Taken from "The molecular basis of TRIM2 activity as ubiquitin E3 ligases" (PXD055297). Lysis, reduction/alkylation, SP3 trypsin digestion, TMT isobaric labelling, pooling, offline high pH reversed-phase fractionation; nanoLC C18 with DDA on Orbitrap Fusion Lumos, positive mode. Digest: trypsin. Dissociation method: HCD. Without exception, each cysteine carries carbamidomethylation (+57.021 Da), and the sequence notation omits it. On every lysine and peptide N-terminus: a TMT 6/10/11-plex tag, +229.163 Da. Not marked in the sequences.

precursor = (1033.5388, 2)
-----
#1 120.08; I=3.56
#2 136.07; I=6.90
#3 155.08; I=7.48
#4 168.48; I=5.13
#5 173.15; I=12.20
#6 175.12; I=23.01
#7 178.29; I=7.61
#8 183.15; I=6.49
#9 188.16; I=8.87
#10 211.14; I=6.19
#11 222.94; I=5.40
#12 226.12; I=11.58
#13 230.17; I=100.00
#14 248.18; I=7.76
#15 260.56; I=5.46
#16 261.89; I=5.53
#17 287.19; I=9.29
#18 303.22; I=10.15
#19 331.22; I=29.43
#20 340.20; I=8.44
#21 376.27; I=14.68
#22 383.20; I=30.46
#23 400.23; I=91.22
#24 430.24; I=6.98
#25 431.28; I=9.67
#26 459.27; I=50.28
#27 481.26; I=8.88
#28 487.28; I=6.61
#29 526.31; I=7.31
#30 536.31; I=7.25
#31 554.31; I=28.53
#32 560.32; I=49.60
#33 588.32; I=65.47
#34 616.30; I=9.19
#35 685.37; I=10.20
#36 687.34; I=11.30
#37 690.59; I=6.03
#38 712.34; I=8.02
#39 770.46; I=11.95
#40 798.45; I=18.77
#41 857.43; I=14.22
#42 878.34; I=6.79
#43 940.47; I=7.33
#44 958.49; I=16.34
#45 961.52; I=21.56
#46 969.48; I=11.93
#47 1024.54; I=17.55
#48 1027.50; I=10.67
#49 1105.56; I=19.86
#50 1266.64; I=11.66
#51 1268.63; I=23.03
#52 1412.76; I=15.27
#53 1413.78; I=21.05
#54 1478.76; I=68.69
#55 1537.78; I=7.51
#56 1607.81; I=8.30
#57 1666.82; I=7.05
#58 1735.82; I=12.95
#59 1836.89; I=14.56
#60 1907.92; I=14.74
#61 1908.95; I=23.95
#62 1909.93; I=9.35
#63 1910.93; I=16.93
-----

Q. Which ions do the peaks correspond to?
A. 175.12 y1; 400.23 y4; 616.30 y6; 687.34 y7; 958.49 y10; 1105.56 y11; 1268.63 y12; 1478.76 y14; 1607.81 y15; 331.22 b1; 459.27 b2; 588.32 b3; 685.37 b4; 798.45 b5; 961.52 b6; 1266.64 b9; 383.20 y4-NH3; 303.22 a1; 431.28 a2; 560.32 a3; 770.46 a5; 1024.54 precursor-H2O++; 155.08 int PG; 183.15 int PI-CO; 211.14 int PI; 226.12 int PGA; 120.08 imm(F); 136.07 imm(Y); 230.17 whole tag

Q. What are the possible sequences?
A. TQEPIYFTGLASEPGAR
Estimated confidence: 99%

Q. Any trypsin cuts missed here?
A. None present.